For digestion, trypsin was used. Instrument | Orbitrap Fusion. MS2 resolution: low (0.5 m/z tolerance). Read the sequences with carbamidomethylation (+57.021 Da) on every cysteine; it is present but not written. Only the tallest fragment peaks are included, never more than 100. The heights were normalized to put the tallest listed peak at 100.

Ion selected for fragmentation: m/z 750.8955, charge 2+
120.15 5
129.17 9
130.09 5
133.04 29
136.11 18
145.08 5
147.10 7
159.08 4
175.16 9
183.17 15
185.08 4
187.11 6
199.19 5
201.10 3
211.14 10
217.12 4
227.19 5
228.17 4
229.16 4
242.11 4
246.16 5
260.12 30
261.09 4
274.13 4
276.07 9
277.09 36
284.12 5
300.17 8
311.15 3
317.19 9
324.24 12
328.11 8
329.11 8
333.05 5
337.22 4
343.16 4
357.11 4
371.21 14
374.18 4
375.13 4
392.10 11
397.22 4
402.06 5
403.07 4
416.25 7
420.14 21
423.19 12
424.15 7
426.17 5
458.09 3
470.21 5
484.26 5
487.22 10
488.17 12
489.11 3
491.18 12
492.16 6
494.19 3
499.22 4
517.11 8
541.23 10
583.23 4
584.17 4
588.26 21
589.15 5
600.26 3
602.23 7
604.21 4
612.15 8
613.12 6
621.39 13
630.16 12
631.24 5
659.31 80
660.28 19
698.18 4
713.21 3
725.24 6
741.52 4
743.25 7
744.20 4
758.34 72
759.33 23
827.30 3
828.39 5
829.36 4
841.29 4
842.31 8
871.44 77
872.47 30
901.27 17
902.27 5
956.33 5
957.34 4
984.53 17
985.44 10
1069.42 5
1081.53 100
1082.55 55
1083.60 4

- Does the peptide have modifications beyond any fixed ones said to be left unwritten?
  Negative.

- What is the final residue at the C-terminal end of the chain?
  Arginine, symbol R.

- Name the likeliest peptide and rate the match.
  SGDCPILVATAVAAR
Est. probability: 99%
Runners-up: none in contention

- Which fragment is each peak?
  145.08 → b2
175.16 → y1
246.16 → y2
260.12 → b3
300.17 → y3-NH3
317.19 → y3
392.10 → a4
402.06 → b4-H2O
416.25 → y4
420.14 → b4
470.21 → y5-NH3
487.22 → y5
517.11 → b5
541.23 → y11(2+)
588.26 → y6
589.15 → y6 iso1
602.23 → a6
612.15 → b6-H2O
621.39 → y12(2+)
630.16 → b6
631.24 → b6 iso1
659.31 → y7
660.28 → y7 iso1
725.24 → b7-H2O
743.25 → b7
744.20 → b7 iso1
758.34 → y8
759.33 → y8 iso1
842.31 → b8
871.44 → y9
872.47 → y9 iso1
984.53 → y10
985.44 → y10 iso1
1081.53 → y11
1082.55 → y11 iso1

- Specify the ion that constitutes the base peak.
  m/z 1081.53 = y11; the last 11 residues (PILVATAVAAR), charge 1+.

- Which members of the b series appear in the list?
  b2, b3, b4, b5, b6, b7 and b8.

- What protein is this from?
  ATP-dependent RNA helicase bel (bel, Q9VHP0, Drosophila melanogaster), residues 607 to 621 (other genes whose proteins hold it: 1).

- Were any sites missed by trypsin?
  It has none.